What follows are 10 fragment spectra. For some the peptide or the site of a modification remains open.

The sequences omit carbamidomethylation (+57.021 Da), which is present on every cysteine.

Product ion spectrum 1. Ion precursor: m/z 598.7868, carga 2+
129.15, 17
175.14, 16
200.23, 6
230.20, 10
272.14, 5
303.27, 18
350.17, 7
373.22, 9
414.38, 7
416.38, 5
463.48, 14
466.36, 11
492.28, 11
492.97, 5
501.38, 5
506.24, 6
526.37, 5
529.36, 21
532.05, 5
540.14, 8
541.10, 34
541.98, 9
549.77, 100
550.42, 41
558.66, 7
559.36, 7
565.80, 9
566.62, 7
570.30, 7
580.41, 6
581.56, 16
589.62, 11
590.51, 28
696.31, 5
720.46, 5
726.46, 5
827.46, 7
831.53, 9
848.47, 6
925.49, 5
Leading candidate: DS(ph)SSKNLIPR (0.45) / DSS(ph)SKNLIPR (0.35) / DSSS(ph)KNLIPR (0.15)
Peak labels (best match): 549.77 (parent-H3PO4(2+)), 541.10 (y9(2+)), 175.14 (y1), 492.28 (y9-H3PO4(2+)), 589.62 (parent-H2O(2+)), 925.49 (b8)

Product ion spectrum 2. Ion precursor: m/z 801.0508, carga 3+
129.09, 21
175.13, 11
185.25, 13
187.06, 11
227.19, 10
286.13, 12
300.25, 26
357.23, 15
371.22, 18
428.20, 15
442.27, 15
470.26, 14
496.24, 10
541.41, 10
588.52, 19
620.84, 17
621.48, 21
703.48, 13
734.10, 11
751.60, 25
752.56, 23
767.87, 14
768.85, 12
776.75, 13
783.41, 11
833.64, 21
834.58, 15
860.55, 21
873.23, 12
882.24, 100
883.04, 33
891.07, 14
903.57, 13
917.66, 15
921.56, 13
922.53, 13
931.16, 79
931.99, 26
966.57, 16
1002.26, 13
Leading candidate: no peptide assigned

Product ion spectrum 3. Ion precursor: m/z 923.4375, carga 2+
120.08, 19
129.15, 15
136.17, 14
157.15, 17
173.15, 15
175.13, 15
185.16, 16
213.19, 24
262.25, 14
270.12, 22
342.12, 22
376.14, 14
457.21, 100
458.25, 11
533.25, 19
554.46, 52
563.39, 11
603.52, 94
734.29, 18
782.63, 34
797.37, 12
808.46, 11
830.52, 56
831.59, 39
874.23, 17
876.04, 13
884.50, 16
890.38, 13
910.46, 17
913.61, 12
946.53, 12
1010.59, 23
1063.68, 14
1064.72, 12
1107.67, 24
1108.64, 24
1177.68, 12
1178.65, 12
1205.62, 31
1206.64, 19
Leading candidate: ALPDEDPPT(ph)PSIASLSR (0.85) / ALPDEDPPTPS(ph)IASLSR (0.10)
Matched intensity: 56%
Peak labels (best match): 457.21 (y9-H3PO4(2+)), 603.52 (y11(2+)), 830.52 (y8), 554.46 (y11-H3PO4(2+)), 782.63 (y15-H3PO4(2+) or y14(2+)), 1205.62 (y11), 1107.67 (y11-H3PO4), 1010.59 (y10-H3PO4), 533.25 (y5), 1206.64 (y11 isotope), 157.15 (a2 or y1-H2O), 185.16 (b2), 175.13 (y1), 262.25 (y2), 913.61 (y9-H3PO4)

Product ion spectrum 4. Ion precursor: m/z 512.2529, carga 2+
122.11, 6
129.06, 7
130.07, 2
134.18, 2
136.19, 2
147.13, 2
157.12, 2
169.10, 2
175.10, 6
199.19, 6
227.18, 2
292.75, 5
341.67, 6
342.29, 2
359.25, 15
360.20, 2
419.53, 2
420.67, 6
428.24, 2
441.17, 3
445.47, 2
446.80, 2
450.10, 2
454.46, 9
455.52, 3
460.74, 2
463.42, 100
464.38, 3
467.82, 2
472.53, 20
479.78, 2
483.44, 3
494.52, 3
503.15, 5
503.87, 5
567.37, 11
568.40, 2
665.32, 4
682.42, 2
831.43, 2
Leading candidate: LLDRS(ph)PSR (0.99)
Matched intensity: 60%
Peak labels: 463.42 (parent-H3PO4(2+)), 359.25 (y3), 567.37 (b5-H3PO4), 175.10 (y1), 199.19 (a2), 341.67 (y5(2+)), 292.75 (y5-H3PO4(2+)), 682.42 (y5), 568.40 (b5-H3PO4 isotope), 360.20 (y3 isotope), 831.43 (b7-H2O), 428.24 (y4-H3PO4)

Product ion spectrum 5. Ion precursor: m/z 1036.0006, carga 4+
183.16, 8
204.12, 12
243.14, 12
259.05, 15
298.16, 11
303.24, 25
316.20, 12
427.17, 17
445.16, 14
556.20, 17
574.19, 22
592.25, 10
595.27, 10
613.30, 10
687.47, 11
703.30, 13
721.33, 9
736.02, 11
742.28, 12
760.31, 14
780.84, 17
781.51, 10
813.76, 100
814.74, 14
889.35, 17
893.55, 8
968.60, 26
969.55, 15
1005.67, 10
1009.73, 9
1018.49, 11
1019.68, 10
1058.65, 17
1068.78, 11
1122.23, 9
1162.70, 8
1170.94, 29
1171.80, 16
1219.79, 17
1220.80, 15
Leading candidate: none found

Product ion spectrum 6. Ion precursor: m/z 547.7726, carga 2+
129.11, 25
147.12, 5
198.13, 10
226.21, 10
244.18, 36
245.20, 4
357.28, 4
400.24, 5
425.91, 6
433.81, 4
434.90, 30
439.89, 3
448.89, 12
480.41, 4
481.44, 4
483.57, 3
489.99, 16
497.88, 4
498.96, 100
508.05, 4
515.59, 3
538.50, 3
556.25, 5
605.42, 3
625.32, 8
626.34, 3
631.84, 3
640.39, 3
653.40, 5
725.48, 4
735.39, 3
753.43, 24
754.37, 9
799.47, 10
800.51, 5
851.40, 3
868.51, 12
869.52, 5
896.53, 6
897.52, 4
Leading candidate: no peptide assigned

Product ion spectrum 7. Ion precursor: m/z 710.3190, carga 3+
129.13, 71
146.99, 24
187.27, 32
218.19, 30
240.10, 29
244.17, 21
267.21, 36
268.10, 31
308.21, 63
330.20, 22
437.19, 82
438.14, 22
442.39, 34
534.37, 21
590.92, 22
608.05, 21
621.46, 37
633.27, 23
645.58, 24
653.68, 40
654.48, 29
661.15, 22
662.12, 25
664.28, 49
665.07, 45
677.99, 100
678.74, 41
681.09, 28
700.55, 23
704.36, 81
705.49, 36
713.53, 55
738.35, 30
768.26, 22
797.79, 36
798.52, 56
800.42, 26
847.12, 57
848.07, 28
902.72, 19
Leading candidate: VAHEPVAPPEDKESES(ph)EAK (0.55) / VAHEPVAPPEDKES(ph)ESEAK (0.40)
Peak labels (best match): 677.99 (parent-H3PO4(3+)), 437.19 (b4), 129.13 (y1-H2O), 308.21 (b3), 847.12 (y15(2+)), 798.52 (y14(2+)), 713.53 (y12(2+)), 653.68 (y17(3+)), 218.19 (y2), 146.99 (y1), 700.55 (b13(2+)), 633.27 (b6), 438.14 (b4 isotope), 330.20 (y3-NH3), 534.37 (b5), 608.05 (y16(3+) or y10-NH3(2+))

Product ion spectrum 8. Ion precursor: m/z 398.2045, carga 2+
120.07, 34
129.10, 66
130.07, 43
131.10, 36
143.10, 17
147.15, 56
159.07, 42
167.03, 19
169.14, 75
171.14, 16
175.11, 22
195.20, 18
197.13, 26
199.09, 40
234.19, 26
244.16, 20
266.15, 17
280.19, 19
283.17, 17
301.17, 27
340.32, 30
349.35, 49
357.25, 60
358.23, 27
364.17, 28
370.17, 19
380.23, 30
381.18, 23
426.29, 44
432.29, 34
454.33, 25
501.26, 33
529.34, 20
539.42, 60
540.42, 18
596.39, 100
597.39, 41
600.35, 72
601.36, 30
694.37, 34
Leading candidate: T(ph)ISGLPK (0.90) / TGLS(ph)PLK (0.05)
Matched intensity: 28%
Peak labels (best match): 129.10 (y1-H2O), 357.25 (y3), 147.15 (y1), 349.35 (parent-H3PO4(2+)), 501.26 (y5), 340.32 (y3-NH3), 364.17 (b3-H2O), 197.13 (b2-H3PO4), 454.33 (b5-H3PO4), 244.16 (y2)

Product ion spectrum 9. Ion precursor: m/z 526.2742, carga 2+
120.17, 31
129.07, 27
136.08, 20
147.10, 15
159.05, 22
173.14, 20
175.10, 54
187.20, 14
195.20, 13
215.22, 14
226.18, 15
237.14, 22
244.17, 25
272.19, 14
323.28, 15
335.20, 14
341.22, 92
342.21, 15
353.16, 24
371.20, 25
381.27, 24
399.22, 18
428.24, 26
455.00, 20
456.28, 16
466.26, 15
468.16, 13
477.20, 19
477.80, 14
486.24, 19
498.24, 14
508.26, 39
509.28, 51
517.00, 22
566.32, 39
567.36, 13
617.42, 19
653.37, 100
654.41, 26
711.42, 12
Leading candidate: S(ph)RGKPALSR (0.60) / SRGKPALS(ph)R (0.30)
Peak labels (best match): 175.10 (y1), 509.28 (b4), 508.26 (b5-H3PO4), 244.17 (y2-H2O), 353.16 (a3), 381.27 (b3), 226.18 (b2-H3PO4), 272.19 (y5(2+)), 711.42 (y7-NH3)

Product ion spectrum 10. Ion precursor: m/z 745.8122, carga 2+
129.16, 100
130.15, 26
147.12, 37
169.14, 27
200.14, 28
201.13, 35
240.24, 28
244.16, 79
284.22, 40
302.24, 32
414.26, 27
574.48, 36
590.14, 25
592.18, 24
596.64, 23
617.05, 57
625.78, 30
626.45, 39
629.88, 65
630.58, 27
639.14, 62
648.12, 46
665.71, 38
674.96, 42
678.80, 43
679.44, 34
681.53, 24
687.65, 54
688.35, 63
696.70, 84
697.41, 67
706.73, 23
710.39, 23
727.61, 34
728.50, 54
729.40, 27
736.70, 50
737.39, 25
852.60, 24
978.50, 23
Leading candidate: EATLGS(ph)PKDTS(ph)PK (0.70) / EATLGS(ph)PKDT(ph)SPK (0.15) / EATLGSPKDT(ph)S(ph)PK (0.10)
Peak labels (best match): 129.16 (y1-H2O), 696.70 (parent-H3PO4(2+)), 244.16 (y2), 639.14 (b6), 736.70 (parent-H2O(2+)), 284.22 (b3-H2O), 147.12 (y1), 201.13 (b2), 302.24 (b3), 414.26 (y4-H3PO4), 681.53 (y12(2+)), 852.60 (y7), 978.50 (y9-H3PO4)

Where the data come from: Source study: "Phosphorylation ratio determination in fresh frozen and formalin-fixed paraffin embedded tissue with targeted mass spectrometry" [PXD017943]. Species: Homo sapiens. For these measurements the instrument was Orbitrap Fusion Lumos. Fragments were measured at unit resolution, so match them within 0.5 m/z.